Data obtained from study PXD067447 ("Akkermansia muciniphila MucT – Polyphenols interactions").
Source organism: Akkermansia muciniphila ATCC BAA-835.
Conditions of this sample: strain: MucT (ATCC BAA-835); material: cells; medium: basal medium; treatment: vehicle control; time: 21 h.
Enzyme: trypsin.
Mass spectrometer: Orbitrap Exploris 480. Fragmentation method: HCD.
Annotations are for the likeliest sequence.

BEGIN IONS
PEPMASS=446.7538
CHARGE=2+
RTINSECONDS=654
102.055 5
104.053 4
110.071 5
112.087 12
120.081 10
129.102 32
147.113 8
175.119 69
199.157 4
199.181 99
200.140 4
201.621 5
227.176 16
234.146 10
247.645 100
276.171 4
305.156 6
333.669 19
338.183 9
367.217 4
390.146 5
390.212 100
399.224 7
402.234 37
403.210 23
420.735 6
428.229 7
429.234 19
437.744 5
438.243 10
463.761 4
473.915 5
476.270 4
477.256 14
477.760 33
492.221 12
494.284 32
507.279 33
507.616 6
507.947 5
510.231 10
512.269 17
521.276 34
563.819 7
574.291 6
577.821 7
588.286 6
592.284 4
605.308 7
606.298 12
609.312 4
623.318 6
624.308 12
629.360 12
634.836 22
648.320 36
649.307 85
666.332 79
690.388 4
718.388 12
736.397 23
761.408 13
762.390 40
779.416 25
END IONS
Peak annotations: immonium R-NH3 112.087, y1 175.119, a2 199.181, b2 227.176, y4(2+) 305.156, y5(2+) 333.669, y6(2+) 390.212, b4 399.224, precursor-H2O(2+) 437.744, precursor-NH3(2+) 438.243, y3-H2O 476.270, y3-NH3 477.256, int. GDYR 492.221, y3 494.284, y4-NH3 592.284, y4 609.312, y5-H2O 648.320, y5-NH3 649.307, y5 666.332, a6 690.388, b6 718.388, y6-H2O 761.408, y6-NH3 762.390, y6 779.416
Putative peptide: IIGDYRR
Confidence: confident, 99%
Alternative assignments: n/a
Chemical formula: C39H65N13O11
Precursor mass error: +0.4 ppm
Bonds covered: 5 of 6
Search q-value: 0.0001
Measured neutral mass: 891.493 Da
Residues whose order the peaks leave open: Y5-R6